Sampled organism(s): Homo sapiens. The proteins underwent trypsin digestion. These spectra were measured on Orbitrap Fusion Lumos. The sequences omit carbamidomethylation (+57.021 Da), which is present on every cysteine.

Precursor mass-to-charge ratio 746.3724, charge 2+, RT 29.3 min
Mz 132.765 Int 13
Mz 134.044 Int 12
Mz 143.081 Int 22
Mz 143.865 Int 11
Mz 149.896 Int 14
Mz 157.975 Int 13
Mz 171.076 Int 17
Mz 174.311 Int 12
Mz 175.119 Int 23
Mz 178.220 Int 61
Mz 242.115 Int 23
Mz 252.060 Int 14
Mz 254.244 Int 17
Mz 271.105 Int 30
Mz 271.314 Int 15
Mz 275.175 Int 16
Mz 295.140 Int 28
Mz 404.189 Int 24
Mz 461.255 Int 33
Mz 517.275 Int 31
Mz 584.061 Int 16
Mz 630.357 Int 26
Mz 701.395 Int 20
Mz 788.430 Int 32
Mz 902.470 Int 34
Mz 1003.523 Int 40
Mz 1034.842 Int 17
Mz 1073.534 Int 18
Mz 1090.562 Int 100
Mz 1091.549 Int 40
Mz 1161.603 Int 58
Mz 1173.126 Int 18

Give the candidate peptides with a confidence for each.
AASTASTNSAIINDR, confident

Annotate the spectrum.
y1+ 175.12
y3+ 404.19
y4+ 517.28
y5+ 630.36
y6+ 701.40
y7+ 788.43
y8+ 902.47
y9+ 1003.52
y10+ 1090.56
y11+ 1161.60
b2+ 143.08
y10-NH3+ 1073.53

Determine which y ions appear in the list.
y1, y3, y4, y5, y6, y7, y8, y9, y10 and y11.

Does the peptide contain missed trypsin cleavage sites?
No, none.